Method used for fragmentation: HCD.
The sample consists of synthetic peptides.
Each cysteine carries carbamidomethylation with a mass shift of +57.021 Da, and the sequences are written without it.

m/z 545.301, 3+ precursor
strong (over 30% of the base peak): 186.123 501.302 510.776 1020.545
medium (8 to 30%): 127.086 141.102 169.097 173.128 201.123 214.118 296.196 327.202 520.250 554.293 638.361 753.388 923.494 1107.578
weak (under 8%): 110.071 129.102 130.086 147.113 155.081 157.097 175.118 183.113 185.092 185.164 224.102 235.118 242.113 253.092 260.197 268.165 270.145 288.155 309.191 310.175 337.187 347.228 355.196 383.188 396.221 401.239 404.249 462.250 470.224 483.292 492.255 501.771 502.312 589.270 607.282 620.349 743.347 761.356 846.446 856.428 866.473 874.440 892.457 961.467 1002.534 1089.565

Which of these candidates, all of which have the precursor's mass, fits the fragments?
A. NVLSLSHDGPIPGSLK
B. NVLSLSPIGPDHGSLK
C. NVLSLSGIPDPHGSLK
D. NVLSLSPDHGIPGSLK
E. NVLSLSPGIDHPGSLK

NVLSLSPGIDHPGSLK, choice E. Matching the b and y ions to the spectrum gives 11 for A, 13 for B, 12 for C, 13 for D and 16 for E.

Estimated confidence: 99%
Marked peaks: 147.11 -> y1, 260.20 -> y2, 347.23 -> y3, 404.25 -> y4, 501.30 -> y5, 638.36 -> y6, 753.39 -> y7, 866.47 -> y8, 923.49 -> y9, 462.25 -> y9^2+, 1020.55 -> y10, 510.78 -> y10^2+, 1107.58 -> y11, 554.29 -> y11^2+, 214.12 -> b2, 327.20 -> b3, 129.10 -> y1-H2O, 130.09 -> y1-NH3, 483.29 -> y5-H2O, 620.35 -> y6-H2O, 1002.53 -> y10-H2O, 501.77 -> y10-H2O^2+, 1089.57 -> y11-H2O, 309.19 -> b3-H2O, 310.18 -> b3-NH3, 396.22 -> b4-H2O, 186.12 -> a2, 127.09 -> internal PG-CO, 155.08 -> internal PG, 157.10 -> internal SP-CO, 173.13 -> internal LS-CO, 183.11 -> internal LS-H2O, 185.09 -> internal SP, 201.12 -> internal LS, 224.10 -> internal SPG-H2O, 235.12 -> internal HP, 242.11 -> internal SPG, 253.09 -> internal DH, 268.17 -> internal PGI, 270.15 -> internal SLS-H2O, 288.16 -> internal SLS, 355.20 -> internal LSPG, 401.24 -> internal LSLS, 520.25 -> internal PGIDH, 110.07 -> immonium H